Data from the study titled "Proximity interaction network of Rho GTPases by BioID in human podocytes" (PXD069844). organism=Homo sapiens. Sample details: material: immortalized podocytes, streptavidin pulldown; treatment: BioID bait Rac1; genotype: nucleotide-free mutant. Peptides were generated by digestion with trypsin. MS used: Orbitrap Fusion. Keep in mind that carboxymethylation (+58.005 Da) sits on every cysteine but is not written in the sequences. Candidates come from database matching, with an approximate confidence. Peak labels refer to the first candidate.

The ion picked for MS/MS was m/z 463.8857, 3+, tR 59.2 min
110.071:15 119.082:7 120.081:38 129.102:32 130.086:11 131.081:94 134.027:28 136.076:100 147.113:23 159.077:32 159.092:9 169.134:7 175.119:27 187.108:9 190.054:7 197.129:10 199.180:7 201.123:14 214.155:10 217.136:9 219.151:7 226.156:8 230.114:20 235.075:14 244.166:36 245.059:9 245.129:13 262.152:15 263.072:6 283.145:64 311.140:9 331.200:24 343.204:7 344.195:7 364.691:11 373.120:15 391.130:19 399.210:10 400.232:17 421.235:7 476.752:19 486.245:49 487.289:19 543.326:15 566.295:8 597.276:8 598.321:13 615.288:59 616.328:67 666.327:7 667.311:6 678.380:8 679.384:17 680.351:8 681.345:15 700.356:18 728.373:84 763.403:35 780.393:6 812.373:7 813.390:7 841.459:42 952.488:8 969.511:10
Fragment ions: 110.071 (immonium H), 131.081 (a_2), 159.077 (b_2), 175.119 (y_1), 245.129 (y_2-NH3), 262.152 (y_2), 364.691 (y_6++), 373.120 (int CTQ-H2O), 391.130 (int CTQ), 399.210 (y_3), 421.235 (y_7++), 476.752 (y_8-NH3++), 486.245 (y_4), 597.276 (y_5-H2O), 615.288 (y_5), 728.373 (y_6), 841.459 (y_7), 952.488 (y_8-NH3), 969.511 (y_8)
First choice: SACTQILESHSR, 99%
Theoretical neutral mass: 1388.6354 Da; Backbone bonds with an ion: 9 of 11; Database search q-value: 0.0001; From protein: Limbin (EVC2, Q86UK5); Residues: 1008-1019; Species: Homo sapiens; Order not fixed by the main ion series: S1-A2, C3-T4